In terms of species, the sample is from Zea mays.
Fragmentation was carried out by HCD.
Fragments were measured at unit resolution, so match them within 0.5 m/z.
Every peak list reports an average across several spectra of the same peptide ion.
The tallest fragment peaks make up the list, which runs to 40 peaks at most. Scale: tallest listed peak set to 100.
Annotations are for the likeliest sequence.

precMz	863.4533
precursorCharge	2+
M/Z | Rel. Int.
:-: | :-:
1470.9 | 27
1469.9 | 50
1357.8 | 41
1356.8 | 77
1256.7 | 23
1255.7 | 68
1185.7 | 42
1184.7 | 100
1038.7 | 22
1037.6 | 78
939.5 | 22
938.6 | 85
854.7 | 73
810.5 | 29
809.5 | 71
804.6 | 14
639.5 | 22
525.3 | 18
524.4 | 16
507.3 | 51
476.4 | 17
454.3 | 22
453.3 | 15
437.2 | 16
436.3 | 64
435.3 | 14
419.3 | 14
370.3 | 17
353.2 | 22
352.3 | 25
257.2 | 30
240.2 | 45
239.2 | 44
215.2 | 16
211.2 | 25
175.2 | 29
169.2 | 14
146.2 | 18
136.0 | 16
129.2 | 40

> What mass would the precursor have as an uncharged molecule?
The neutral mass is 1724.892 Da, from (m/z − 1.00728) × 2.

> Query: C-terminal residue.
It is arginine (R).

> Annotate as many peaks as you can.
175.2  y1 +R
419.3  y3 +MI
476.4  y4 +G
639.5  y5 +Y
809.5  y7 +GL
938.6  y8 +E
1037.6  y9 +V
1184.7  y10 +F
1255.7  y11 +A
1356.8  y12 +T
1469.9  y13 +L
257.2  b2 +QQ
370.3  b3 +L
239.2  b2-H2O
240.2  b2-NH3
352.3  b3-H2O
453.3  b4-H2O
454.3  b4-NH3
524.4  b5-H2O
525.3  b5-NH3
854.7  prec-H2O²⁺
810.5  y7 isotope
939.5  y8 isotope
1038.7  y9 isotope
1185.7  y10 isotope
1256.7  y11 isotope
1357.8  y12 isotope
1470.9  y13 isotope

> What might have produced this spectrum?
QQLTAFVEGLYGMIR - confident

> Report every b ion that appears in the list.
b2 and b3.

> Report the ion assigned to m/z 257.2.
You are looking at b2 at m/z 257.2, which corresponds to the first 2 residues (QQ), charge 1+.

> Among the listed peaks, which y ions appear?
y1, y3, y4, y5, y7, y8, y9, y10, y11, y12 and y13.